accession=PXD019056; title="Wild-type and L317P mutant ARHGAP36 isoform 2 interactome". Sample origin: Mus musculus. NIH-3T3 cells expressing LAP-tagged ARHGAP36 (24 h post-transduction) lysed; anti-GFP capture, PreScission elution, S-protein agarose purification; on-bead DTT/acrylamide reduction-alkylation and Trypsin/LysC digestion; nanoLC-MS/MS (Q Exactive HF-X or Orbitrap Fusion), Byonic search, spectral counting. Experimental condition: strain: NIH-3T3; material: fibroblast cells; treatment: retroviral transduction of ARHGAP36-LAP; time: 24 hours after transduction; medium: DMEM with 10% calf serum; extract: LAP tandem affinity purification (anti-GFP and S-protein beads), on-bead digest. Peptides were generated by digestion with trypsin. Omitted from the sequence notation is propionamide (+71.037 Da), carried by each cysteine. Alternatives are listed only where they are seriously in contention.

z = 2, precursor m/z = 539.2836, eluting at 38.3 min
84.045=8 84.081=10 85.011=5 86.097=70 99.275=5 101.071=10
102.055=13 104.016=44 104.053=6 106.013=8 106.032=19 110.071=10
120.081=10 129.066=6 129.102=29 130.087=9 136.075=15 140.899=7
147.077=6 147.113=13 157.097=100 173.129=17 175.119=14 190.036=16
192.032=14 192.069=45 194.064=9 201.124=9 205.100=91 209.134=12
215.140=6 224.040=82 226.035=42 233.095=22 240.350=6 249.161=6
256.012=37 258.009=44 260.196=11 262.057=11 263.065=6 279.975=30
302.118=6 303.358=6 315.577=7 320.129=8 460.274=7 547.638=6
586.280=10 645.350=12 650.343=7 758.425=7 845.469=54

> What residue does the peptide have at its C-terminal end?
Lysine (K).

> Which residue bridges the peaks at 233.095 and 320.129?
The peaks are 87.034 apart, matching serine (S) with residue mass 87.032.

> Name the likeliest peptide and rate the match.
TMSLNAAELK (99%)

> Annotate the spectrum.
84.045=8 [immonium E-H2O] 84.081=10 [immonium K-NH3] 85.011=5 [?] 86.097=70 [immonium L/I] 99.275=5 [?] 101.071=10 [?]
102.055=13 [immonium E] 104.016=44 [?] 104.053=6 [immonium M] 106.013=8 [?] 106.032=19 [?] 110.071=10 [?]
120.081=10 [?] 129.066=6 [?] 129.102=29 [y1-H2O] 130.087=9 [y1-NH3] 136.075=15 [?] 140.899=7 [?]
147.077=6 [?] 147.113=13 [y1] 157.097=100 [?] 173.129=17 [?] 175.119=14 [?] 190.036=16 [?]
192.032=14 [?] 192.069=45 [?] 194.064=9 [?] 201.124=9 [?] 205.100=91 [a2] 209.134=12 [?]
215.140=6 [?] 224.040=82 [?] 226.035=42 [?] 233.095=22 [b2] 240.350=6 [?] 249.161=6 [?]
256.012=37 [?] 258.009=44 [?] 260.196=11 [y2] 262.057=11 [?] 263.065=6 [?] 279.975=30 [?]
302.118=6 [b3-H2O] 303.358=6 [?] 315.577=7 [?] 320.129=8 [b3] 460.274=7 [y4] 547.638=6 [?]
586.280=10 [?] 645.350=12 [y6] 650.343=7 [?] 758.425=7 [?] 845.469=54 [y8]

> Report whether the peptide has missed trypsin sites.
None present.

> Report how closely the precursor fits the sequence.
The calculated m/z equals 539.2841; accordingly, the error equals -0.9 ppm.

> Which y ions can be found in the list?
y1, y2, y4, y6 and y8.